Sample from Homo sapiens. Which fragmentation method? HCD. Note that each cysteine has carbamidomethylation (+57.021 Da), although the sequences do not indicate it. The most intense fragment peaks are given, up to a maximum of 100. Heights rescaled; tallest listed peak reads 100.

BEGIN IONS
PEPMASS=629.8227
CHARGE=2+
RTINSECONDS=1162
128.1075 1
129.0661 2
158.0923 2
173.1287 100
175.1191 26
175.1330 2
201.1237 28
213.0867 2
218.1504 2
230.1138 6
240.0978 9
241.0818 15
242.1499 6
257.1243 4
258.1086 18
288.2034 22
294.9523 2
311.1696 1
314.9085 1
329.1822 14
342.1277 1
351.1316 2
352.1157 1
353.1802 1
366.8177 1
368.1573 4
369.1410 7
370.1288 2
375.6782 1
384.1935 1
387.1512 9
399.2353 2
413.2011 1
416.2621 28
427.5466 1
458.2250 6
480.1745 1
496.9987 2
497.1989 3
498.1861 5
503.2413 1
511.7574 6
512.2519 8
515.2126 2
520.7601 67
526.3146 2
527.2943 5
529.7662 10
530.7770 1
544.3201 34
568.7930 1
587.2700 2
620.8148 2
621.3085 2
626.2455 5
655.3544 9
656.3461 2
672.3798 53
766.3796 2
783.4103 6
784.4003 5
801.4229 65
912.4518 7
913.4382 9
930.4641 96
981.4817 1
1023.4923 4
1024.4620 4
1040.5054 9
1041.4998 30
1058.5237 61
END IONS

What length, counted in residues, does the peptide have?
Its length is 10 residues.

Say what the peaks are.
175.1191 = y1+ +R, 288.2034 = y2+ +L, 416.2621 = y3+ +Q, 544.3201 = y4+ +Q, 672.3798 = y5+ +Q, 801.4229 = y6+ +E, 930.4641 = y7+ +E, 1058.5237 = y8+ +Q, 529.7662 = y8++, 201.1237 = b2+ +SL, 329.1822 = b3+ +Q, 458.2250 = b4+ +E, 587.2700 = b5+ +E, 158.0923 = y1-NH3+, 399.2353 = y3-NH3+, 527.2943 = y4-NH3+, 655.3544 = y5-NH3+, 783.4103 = y6-H2O+, 784.4003 = y6-NH3+, 912.4518 = y7-H2O+, 913.4382 = y7-NH3+, 1040.5054 = y8-H2O+, 1041.4998 = y8-NH3+, 520.7601 = y8-H2O++, 311.1696 = b3-H2O+, 173.1287 = a2+, 620.8148 = p-H2O++, 621.3085 = p-NH3++, 230.1138 = int QE-CO, 240.0978 = int QE-H2O, 242.1499 = int LQ, 257.1243 = int QQ, 258.1086 = int QE, 369.1410 = int QEE-H2O, 387.1512 = int QEE, 515.2126 = int QEEQ

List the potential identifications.
SLQEEQQQLR (confidence 99%)

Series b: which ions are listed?
b2, b3, b4 and b5.

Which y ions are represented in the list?
y1, y2, y3, y4, y5, y6, y7 and y8.

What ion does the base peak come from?
The ion at m/z 173.1287 is a2+, corresponding to the first 2 residues (SL), charge 1+, minus CO.